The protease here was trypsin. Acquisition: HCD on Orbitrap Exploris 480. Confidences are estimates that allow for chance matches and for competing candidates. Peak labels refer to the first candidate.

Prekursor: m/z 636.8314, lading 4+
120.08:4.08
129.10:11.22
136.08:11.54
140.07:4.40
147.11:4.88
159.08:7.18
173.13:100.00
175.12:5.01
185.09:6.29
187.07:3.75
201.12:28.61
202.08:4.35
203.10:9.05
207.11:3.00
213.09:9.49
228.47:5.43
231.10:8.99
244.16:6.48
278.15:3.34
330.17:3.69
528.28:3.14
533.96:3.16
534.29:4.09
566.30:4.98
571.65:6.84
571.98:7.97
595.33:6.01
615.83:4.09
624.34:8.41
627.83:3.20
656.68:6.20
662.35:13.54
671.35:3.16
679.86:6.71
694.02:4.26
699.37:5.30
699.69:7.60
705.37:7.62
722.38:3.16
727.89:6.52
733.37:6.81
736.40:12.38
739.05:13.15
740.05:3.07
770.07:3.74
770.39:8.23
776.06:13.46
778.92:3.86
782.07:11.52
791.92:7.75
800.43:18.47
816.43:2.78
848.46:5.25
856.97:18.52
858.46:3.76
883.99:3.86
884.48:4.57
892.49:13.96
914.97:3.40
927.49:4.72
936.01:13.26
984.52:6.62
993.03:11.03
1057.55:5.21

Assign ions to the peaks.
* 175.12 = y1
* 244.16 = y4++
* 566.30 = y9++
* 615.83 = y10++
* 679.86 = y11++
* 736.40 = y12++
* 800.43 = y13++
* 533.96 = y13+++
* 856.97 = y14++
* 571.65 = y14+++
* 892.49 = y15++
* 595.33 = y15+++
* 936.01 = y16++
* 624.34 = y16+++
* 993.03 = y17++
* 662.35 = y17+++
* 1057.55 = y18++
* 705.37 = y18+++
* 739.05 = y19+++
* 782.07 = y20+++
* 201.12 = b2
* 330.17 = b3
* 727.89 = y12-NH3++
* 791.92 = y13-NH3++
* 848.46 = y14-NH3++
* 927.49 = y16-NH3++
* 984.52 = y17-NH3++
* 173.13 = a2
* 159.08 = internal-SA
* 202.08 = internal-NS
* 203.10 = internal-ET-CO
* 213.09 = internal-ET-H2O
* 231.10 = internal-ET
* 534.29 = y13+++ iso1
* 571.98 = y14+++ iso1

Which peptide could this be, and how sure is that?
SLETENSALQLQVTEREEVRGR (99%)

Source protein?
Lamin-B1 (LMNB1, P20700), residues 52 to 73.